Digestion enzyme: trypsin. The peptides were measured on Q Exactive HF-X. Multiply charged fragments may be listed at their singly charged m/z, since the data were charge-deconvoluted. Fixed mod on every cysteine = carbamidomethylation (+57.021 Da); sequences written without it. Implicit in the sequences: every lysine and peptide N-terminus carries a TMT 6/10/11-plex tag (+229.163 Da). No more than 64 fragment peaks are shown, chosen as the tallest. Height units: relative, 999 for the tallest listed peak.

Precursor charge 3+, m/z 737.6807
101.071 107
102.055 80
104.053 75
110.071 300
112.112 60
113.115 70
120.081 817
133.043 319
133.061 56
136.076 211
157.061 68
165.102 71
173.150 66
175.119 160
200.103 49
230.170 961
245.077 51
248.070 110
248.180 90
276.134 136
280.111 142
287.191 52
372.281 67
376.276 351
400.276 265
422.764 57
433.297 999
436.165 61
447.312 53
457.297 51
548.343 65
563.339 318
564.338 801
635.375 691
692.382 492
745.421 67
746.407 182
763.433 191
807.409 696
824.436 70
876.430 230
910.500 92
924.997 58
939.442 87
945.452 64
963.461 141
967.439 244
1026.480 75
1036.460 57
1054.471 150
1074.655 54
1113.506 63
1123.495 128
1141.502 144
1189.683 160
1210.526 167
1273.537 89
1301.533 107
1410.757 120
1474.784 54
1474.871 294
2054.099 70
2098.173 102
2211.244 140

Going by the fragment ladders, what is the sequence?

In neutral form, the 3+ precursor at m/z 737.6807 has a mass of 2210.020 Da.

From the C-terminus, the y series, with water plus one proton (19.018) as its origin:
y1 376.276: +357.258 = K(+229.16)
y2 433.297: +57.021 = G
y3 564.338: +131.041 = M
y4 635.375: +71.037 = A
y5 763.433: +128.058 = Q
y6 910.500: +147.067 = F
Subtracting the last y ion from MH+: 1300.53 = a stretch of undetermined residues

b ladder, read from the N-terminal end, beginning with a proton (1.007):
b1 287.191: +286.184 = G with the terminal +229.16
b2 400.276: +113.085 = L/I
b3 563.339: +163.063 = Y
b4 692.382: +129.043 = E
b5 807.409: +115.027 = D
b6 967.439: +160.030 = C(+57.02)
b7 1054.471: +87.032 = S
b8 1141.502: +87.031 = S
b9 1301.533: +160.031 = C(+57.02)

It matches GLYEDCSSCFQAMGK, which is 2210.021 Da by calculation. These steps cannot tell L from I.

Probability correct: 0.99
Fragment assignments:
101.071	Imm-Q
102.055	Imm-E
104.053	Imm-M
120.081	Imm-F
133.043	Imm-C(cam)
136.076	Imm-Y
200.103	int. QA
230.170	intact tag
245.077	int. ED
248.070	int. CS
276.134	int. FQ
287.191	b1+
372.281	a2+
376.276	y1+
400.276	b2+
433.297	y2+
436.165	int. CFQ
563.339	b3+
564.338	y3+
635.375	y4+
692.382	b4+
746.407	y5-NH3+
763.433	y5+
807.409	b5+
910.500	y6+
939.442	a6+
967.439	b6+
1026.480	a7+
1036.460	b7-H2O+
1054.471	b7+
1113.506	a8+
1123.495	b8-H2O+
1141.502	b8+
1273.537	a9+
1301.533	b9+